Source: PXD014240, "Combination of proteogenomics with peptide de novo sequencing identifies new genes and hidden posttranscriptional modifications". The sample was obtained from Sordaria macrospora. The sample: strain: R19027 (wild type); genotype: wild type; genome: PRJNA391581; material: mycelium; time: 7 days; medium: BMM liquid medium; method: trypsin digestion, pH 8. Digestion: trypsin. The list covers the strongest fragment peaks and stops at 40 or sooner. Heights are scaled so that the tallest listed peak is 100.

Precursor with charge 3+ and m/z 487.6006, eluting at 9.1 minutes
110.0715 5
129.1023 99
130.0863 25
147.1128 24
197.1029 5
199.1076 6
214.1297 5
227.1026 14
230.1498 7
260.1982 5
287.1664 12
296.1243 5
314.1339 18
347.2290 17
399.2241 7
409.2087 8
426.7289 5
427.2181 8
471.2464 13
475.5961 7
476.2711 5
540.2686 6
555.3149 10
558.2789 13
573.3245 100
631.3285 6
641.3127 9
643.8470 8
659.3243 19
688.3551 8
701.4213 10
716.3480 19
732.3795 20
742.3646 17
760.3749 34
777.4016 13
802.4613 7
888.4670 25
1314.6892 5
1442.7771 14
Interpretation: GRWASTTKPESLK
Confidence: 99%
Modified residues: none
Formula: C64H105N19O20
Mass error: +1.1 ppm
Backbone bonds with an ion: 10 of 12
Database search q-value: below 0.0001
Neutral mass: 1459.780 Da
Order not fixed by the main ion series: G1-R2, W3-A4
Marked peaks: 573.3245: y5; 129.1023: y1-H2O; 760.3749: b7; 130.0863: y1-NH3; 888.4670: b8; 147.1128: y1; 732.3795: a7; 659.3243: b6; 314.1339: internal PES; 742.3646: b7-H2O; 347.2290: y3; 227.1026: internal PE; 558.2789: b5; 471.2464: b4; 287.1664: y5(2+); 701.4213: y6; 555.3149: y5-H2O; 641.3127: b6-H2O; 427.2181: internal PESL; 230.1498: internal TK; 802.4613: y7; 631.3285: a6; 199.1076: internal PE-CO; 540.2686: b5-H2O; 476.2711: y4; 197.1029: b2-NH3; 214.1297: b2; 1314.6892: b12; 260.1982: y2; 296.1243: internal PES-H2O